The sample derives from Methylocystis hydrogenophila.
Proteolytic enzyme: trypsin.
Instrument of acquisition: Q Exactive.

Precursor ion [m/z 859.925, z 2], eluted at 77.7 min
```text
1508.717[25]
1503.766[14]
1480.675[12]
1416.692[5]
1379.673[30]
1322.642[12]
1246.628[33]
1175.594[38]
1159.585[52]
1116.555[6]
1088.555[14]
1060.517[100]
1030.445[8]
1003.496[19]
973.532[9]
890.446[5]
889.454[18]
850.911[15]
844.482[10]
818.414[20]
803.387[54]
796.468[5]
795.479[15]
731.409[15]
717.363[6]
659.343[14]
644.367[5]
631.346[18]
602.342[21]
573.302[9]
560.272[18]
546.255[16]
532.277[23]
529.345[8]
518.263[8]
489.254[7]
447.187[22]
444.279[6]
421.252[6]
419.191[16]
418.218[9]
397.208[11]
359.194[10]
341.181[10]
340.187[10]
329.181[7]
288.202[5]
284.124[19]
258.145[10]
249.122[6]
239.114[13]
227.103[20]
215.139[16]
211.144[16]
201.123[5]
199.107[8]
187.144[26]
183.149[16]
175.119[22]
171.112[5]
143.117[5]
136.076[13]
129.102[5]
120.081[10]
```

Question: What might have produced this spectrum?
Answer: LPEGYVGNATDLAGWR
Est. probability: 0.99

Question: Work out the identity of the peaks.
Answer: 1060.517 [y10] | 803.387 [y15^2] | 1159.585 [y11] | 1379.673 [y13] | 1508.717 [y14] | 532.277 [a5] | 175.119 [y1] | 447.187 [internal PEGY] | 602.342 [y5] | 818.414 [y7] | 227.103 [internal PE] | 284.124 [internal PEG] | 1003.496 [y9] | 631.346 [a6] | 560.272 [b5] | 889.454 [y8] | 211.144 [b2] | 183.149 [a2] | 546.255 [internal PEGYV] | 659.343 [b6] | 136.076 [Y immonium] | 1322.642 [y12] | 397.208 [b4] | 340.187 [b3] | 418.218 [y3] | 199.107 [internal PE-CO] | 489.254 [y4] | 717.363 [y6]

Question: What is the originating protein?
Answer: Coproporphyrinogen-III oxidase (hemN, A0A3G8M4F4, Methylocystis rosea), residues 326 to 341.

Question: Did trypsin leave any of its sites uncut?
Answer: The peptide contains none.

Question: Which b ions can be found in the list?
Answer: b2, b3, b4, b5 and b6.